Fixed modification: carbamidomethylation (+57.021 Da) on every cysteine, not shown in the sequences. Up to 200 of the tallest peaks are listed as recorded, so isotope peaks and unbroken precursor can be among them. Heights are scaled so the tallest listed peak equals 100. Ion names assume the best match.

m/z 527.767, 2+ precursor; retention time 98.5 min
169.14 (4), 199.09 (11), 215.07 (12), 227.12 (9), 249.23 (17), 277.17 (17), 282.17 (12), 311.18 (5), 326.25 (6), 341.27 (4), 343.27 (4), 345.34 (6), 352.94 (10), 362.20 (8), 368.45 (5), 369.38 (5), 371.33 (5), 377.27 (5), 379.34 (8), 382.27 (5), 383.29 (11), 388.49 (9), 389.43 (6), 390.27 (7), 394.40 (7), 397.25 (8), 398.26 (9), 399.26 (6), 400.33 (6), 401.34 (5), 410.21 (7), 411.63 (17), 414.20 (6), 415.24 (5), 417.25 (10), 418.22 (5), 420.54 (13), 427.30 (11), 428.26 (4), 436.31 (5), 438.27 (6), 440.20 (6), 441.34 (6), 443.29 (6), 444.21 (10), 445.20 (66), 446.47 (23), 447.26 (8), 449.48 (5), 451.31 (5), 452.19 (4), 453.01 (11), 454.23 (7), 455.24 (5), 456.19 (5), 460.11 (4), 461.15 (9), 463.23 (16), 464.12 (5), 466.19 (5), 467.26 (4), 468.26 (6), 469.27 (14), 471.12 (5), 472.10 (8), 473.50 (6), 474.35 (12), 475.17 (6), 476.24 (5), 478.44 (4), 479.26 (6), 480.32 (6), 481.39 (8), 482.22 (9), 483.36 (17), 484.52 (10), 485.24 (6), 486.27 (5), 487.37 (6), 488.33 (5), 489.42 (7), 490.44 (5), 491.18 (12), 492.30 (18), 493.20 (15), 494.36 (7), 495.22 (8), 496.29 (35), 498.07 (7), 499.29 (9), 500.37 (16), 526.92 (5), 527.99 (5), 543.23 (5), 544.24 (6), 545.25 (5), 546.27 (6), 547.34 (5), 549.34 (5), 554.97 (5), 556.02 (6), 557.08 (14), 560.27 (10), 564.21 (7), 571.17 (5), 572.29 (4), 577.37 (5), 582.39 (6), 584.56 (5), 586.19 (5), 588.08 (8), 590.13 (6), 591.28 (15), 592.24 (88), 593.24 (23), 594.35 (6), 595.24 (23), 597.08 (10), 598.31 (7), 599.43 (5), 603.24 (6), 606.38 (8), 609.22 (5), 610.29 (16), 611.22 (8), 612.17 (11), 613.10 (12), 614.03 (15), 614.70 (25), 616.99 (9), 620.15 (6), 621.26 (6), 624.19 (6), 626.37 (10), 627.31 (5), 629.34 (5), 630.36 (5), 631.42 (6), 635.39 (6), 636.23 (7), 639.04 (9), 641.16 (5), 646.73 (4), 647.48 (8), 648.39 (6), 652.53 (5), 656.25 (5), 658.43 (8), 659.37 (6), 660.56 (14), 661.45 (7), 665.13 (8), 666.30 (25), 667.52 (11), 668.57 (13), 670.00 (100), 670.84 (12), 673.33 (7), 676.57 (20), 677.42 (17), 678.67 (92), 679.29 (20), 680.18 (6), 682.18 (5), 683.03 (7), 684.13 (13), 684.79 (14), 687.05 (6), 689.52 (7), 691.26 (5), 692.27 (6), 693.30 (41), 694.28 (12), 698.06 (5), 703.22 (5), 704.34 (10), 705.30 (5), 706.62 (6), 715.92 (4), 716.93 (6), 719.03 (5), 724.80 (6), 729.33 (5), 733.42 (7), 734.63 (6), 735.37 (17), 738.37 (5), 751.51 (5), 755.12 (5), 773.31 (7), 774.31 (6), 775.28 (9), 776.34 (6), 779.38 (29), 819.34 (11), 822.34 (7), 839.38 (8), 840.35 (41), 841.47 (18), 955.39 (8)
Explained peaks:
592.24 → y4
445.20 → y3
693.30 → y5
840.35 → y6
593.24 → y4+i
841.47 → y6+i
463.23 → b4
610.29 → b5
215.07 → b2
282.17 → y2
694.28 → y5+i
955.39 → y7
611.22 → b5+i
362.20 → b3
822.34 → y6-H2O
773.31 → b6
464.12 → b4+i
Rank 1: VDFTFYPR(+10)
Certainty: very high, 99%
Molecular formula: C45[13C]6H69N7[15N]4O13; Calculated monoisotopic mass: 1053.5159 Da; Taxon: Homo sapiens; Order not shown by the fragments: P7-R8

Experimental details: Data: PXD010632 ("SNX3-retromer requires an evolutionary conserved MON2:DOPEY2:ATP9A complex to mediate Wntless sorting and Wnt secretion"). Organism(s): Homo sapiens. SILAC-labelled (light/medium/heavy) RPE-1 cells lysed in NP40 buffer; GFP nanotrap immunoisolation; pooled beads eluted in LDS buffer; SDS-PAGE separation; LC-MS/MS on LTQ Orbitrap Velos. Experimental condition: strain: RPE-1; material: cell lysate; extract: GFP nanotrap immunoprecipitation; silac channels: GFP (light), GFP-SNX3 (medium), GFP-SNX12 (heavy). The proteins underwent trypsin digestion. Peptides were fragmented with CID and the spectra were recorded on LTQ Orbitrap Velos. Fragment masses are of low resolution, good to about 0.5 m/z.